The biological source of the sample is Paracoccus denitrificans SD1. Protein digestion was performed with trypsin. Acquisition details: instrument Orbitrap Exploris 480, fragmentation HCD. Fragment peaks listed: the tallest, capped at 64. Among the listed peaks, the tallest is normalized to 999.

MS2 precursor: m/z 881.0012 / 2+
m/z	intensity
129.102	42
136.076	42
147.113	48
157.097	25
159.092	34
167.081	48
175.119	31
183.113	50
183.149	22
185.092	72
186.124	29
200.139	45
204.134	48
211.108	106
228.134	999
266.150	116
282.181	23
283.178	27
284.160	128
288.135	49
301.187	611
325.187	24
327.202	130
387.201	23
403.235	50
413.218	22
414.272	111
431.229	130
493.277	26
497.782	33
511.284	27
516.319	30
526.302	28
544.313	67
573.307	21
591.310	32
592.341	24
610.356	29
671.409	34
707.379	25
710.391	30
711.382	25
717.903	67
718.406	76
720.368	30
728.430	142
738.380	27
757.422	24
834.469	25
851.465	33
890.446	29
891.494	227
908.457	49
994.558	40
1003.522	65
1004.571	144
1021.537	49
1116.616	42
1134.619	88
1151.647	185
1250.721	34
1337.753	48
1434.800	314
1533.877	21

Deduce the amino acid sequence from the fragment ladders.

Precursor m/z = 881.0012, charge = 2+, neutral mass = 1759.988 Da.

Series: y; read from: C-terminus; start: water plus a proton (19.018):
y1 147.113: +128.095 = K
y2 204.134: +57.021 = G
y3 301.187: +97.053 = P
y4 414.272: +113.085 = L/I
y? 671.409: +257.137 = perhaps E + K, or R + T (order unknown)
y? 728.430: +57.021 = G
y? 891.494: +163.064 = Y
y? 1004.571: +113.077 = L/I
y? 1151.647: +147.076 = F
y? 1250.721: +99.074 = V
y? 1337.753: +87.032 = S
y? 1434.800: +97.047 = P
y? 1533.877: +99.077 = V
Subtracting the last y ion from MH+: 227.12 = perhaps L/I + N, or Q + V (order unknown)

b ions read from the N-terminal end; the starting point is a proton (1.007):
b2 228.134: +227.127 = perhaps A + R, or L/I + N, or Q + V (order unknown)
b3 327.202: +99.068 = V
b5 511.284: +184.082 = perhaps P + S (order unknown)
b6 610.356: +99.072 = V
b7 757.422: +147.066 = F

These steps get as far as (227.127 Da)VPSVFLYG(257.137 Da)LPGK, leaving the gaps open. L = Leu or Ile.

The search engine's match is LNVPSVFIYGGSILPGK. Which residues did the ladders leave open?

LN weighs 227.127, for the gap of 227.127.
GSI weighs 257.138, for the gap of 257.137.
Whole peptide: calculated 1759.987 Da, measured 1759.988.

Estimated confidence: 99%
What each peak is: 147.113 = y1, 204.134 = y2, 301.187 = y3, 414.272 = y4, 671.409 = y7, 728.430 = y8, 891.494 = y9, 1004.571 = y10, 1151.647 = y11, 1250.721 = y12, 1337.753 = y13, 1434.800 = y14, 717.903 = y14²⁺, 1533.877 = y15, 228.134 = b2, 327.202 = b3, 511.284 = b5, 610.356 = b6, 757.422 = b7, 129.102 = y1-H2O, 186.124 = y2-H2O, 283.178 = y3-H2O, 284.160 = y3-NH3, 1134.619 = y11-NH3, 211.108 = b2-NH3, 493.277 = b5-H2O, 592.341 = b6-H2O, 200.139 = a2, 157.097 = internal-PS-CO, 167.081 = internal-PS-H2O, 185.092 = internal-PS, 431.229 = internal-PSVF, 544.313 = internal-PSVFI, 707.379 = internal-PSVFIY, 136.076 = imm. Y, 718.406 = y14²⁺+i